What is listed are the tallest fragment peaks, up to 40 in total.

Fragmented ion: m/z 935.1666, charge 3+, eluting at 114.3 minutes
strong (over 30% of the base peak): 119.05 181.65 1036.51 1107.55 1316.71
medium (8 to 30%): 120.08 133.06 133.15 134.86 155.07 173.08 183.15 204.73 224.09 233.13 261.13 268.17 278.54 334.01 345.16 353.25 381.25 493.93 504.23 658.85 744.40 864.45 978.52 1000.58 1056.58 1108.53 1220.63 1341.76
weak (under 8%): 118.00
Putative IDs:
1. M(ox)LPAGDGHPVLVLPGLLAGDGSTW(diox)ILR: 0.35
Assigned peaks: 233.13 -> a2, 261.13 -> b2, 268.17 -> int. LPG, 381.25 -> int. LPGL, 658.85 -> b13²⁺, 744.40 -> y14²⁺, 864.45 -> y7, 1036.51 -> y9, 1107.55 -> y10, 1220.63 -> y11, 1316.71 -> b13

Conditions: The specimen is from Mycobacterium tuberculosis H37Rv. Digestion protease: trypsin. Instrument of acquisition: Orbitrap Eclipse.